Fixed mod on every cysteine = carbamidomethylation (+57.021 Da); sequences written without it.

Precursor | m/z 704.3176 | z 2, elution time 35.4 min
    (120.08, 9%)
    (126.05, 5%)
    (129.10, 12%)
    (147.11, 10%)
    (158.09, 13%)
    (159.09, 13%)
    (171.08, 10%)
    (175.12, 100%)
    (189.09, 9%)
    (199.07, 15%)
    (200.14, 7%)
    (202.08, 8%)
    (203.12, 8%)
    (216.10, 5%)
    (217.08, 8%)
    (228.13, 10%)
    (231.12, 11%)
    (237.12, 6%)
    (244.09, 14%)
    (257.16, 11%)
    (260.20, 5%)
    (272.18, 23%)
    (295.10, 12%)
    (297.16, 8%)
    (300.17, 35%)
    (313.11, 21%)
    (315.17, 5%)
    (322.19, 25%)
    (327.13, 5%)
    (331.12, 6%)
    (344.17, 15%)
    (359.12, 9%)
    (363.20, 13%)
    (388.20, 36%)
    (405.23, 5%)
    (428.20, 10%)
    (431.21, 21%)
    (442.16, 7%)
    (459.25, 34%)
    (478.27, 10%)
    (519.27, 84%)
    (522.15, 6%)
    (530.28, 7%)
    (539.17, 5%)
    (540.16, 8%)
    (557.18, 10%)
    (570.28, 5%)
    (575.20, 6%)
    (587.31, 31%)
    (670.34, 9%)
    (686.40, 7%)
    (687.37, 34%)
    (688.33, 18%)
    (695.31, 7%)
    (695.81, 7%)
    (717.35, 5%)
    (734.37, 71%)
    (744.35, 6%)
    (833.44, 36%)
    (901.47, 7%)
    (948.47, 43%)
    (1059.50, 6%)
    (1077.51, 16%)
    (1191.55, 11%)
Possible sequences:
* ESNEDVFQHFR, 99%
Mods: none
Molecular formula: C61H86N18O21
Error: -0.6 ppm
Explained intensity: 52%
Bonds covered: 9 of 10
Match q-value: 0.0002
Precursor neutral mass: 1406.621 Da
Order not shown by the fragments: E1-S2
Peaks accounted for: imm. F at 120.08; y1-NH3 at 158.09; y1 at 175.12; a2 at 189.09; b2-H2O at 199.07; internal SN at 202.08; internal NE-CO at 216.10; b2 at 217.08; internal NE at 244.09; b3-H2O at 313.11; y2 at 322.19; b3 at 331.12; internal NED at 359.12; b4-H2O at 442.16; y3 at 459.25; b5-H2O at 557.18; y4-NH3 at 570.28; b5 at 575.20; y4 at 587.31; parent-H2O²⁺ at 695.31; parent-H2O²⁺ iso1 at 695.81; y5-NH3 at 717.35; y5 at 734.37; y6 at 833.44; y7 at 948.47; y8-H2O at 1059.50; y8 at 1077.51; y9 at 1191.55

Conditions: Recorded for this sample: organism: Metallosphaera javensis; material: whole cells; treatment: none (host monoculture). Proteolytic enzyme: trypsin. The fragmentation method was HCD, and the measurements were made on Orbitrap Exploris 480.